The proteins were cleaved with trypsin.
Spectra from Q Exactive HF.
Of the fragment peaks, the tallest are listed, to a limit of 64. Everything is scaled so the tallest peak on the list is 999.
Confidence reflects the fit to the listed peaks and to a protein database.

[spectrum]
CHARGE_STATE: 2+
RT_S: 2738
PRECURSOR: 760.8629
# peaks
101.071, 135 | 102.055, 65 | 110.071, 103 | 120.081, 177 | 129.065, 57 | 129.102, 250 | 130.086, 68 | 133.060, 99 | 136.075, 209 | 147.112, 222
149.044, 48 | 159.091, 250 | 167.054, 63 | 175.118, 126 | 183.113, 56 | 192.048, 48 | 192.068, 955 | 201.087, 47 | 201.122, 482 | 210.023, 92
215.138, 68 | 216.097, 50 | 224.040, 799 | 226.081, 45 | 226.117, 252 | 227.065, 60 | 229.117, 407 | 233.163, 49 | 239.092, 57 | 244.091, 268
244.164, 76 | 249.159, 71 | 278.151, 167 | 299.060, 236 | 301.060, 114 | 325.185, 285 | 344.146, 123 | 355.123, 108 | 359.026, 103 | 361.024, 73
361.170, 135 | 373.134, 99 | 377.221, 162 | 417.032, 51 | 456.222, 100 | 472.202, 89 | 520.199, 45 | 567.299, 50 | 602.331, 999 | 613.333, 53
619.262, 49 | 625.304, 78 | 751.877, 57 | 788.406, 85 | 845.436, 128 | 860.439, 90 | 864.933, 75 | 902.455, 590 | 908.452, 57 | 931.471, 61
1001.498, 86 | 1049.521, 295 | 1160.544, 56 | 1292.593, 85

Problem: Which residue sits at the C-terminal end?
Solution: K, that is, lysine.

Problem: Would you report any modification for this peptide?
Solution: No modification to report.

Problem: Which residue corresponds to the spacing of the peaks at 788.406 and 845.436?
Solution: The residue mass of glycine (G) is 57.021, which matches the gap of 57.030.

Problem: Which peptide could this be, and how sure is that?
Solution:
* VEDQFGGWPQVMK (confidence 99%)

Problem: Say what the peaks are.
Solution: immonium Q at 101.07; immonium E at 102.06; immonium F at 120.08; y1-H2O+ at 129.10; y1-NH3+ at 130.09; y1+ at 147.11; immonium W at 159.09; a2+ at 201.12; internal-DQ-CO at 216.10; internal-PQ at 226.12; b2+ at 229.12; internal-DQ at 244.09; y2+ at 278.15; internal-PQV at 325.19; b3+ at 344.15; internal-EDQ-H2O at 355.12; internal-EDQ at 373.13; y3+ at 377.22; internal-PQVM at 456.22; b4+ at 472.20; internal-EDQF at 520.20; y5+ at 602.33; b5+ at 619.26; y6+ at 788.41; y7+ at 845.44; y8+ at 902.46; y9+ at 1049.52; y10-NH3+ at 1160.54; y11+ at 1292.59

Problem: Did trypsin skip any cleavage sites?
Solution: None.

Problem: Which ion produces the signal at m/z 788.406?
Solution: m/z 788.406 is due to y6+, that is, the last 6 residues (WPQVMK), charge 1+.

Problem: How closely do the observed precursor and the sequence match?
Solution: We calculate m/z 760.8638, so the error is -1.1 ppm.